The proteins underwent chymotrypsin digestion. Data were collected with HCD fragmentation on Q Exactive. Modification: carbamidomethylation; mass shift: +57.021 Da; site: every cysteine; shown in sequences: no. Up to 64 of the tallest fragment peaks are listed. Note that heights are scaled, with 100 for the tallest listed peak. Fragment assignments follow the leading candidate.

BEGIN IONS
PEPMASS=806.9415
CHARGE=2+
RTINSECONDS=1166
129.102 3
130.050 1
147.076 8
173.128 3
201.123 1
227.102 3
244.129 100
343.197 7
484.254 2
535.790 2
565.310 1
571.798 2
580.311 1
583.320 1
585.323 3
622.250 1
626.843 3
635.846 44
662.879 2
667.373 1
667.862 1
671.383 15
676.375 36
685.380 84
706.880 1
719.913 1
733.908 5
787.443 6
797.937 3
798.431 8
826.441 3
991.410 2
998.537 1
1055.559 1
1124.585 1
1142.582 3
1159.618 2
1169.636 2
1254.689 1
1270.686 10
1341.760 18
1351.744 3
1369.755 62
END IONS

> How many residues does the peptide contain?
17 residues.

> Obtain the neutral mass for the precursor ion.
(m/z − 1.00728) × 2 = 1611.868 Da.

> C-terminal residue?
Residue: glutamine (Q).

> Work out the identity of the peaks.
147.08 is y1; 244.13 is y2; 343.20 is y3; 826.44 is y9; 706.88 is y15^2; 201.12 is b2; 787.44 is b8; 998.54 is b11; 1055.56 is b12; 1142.58 is b13; 571.80 is b13^2; 1270.69 is b14; 635.85 is b14^2; 1369.76 is b15; 685.38 is b15^2; 733.91 is b16^2; 130.05 is y1-NH3; 227.10 is y2-NH3; 1124.59 is b13-H2O; 626.84 is b14-H2O^2; 1351.74 is b15-H2O; 676.38 is b15-H2O^2; 173.13 is a2; 1341.76 is a15; 797.94 is precursor-H2O^2; 798.43 is precursor-NH3^2; 484.25 is int. PGGGSK

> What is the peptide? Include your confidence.
#1 SISGKRSAPGGGSKVPQ [0.99]

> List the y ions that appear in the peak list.
y1, y2, y3, y9 and y15.

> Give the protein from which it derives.
Nucleophosmin (NPM1, P06748), residues 137 to 153.